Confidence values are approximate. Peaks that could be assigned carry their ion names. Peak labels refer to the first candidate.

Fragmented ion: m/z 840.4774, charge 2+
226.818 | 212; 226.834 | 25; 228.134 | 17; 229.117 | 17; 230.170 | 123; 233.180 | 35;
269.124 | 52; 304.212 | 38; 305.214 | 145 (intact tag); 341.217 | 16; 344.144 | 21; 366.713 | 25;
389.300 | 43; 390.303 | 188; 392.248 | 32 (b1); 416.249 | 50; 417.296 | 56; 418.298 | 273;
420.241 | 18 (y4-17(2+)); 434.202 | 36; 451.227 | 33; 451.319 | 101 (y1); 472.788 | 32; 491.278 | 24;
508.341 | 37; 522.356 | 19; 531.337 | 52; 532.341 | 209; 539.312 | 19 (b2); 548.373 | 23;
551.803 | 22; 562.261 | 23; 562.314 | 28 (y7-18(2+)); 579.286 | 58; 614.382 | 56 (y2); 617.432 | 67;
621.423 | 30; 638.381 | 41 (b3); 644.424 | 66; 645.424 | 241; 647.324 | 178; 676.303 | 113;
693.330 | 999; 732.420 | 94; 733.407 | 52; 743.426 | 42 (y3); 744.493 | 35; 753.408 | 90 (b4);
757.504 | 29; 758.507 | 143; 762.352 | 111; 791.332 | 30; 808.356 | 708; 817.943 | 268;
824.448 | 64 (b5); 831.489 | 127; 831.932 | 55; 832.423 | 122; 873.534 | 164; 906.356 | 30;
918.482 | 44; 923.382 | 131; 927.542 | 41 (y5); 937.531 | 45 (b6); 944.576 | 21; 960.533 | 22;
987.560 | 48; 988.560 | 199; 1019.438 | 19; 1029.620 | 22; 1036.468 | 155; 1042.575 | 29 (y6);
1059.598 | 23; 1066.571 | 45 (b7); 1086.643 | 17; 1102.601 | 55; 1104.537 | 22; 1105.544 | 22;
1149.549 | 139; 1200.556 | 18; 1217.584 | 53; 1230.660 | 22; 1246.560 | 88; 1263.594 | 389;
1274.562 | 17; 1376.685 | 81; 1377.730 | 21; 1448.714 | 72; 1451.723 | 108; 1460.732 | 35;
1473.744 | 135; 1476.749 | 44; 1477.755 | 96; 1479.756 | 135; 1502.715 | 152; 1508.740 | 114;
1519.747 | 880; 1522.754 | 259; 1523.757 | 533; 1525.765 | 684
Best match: (+304.21)-SFVDALEYK(+304.21)
Confidence: 90%
Could also be: none
Backbone bonds with an ion: 8 of 8; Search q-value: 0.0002; Measured neutral mass: 1678.940 Da; Residues whose order the peaks leave open: none

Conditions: Protease for the digest: trypsin. The mass spectrometer was Orbitrap Fusion Lumos.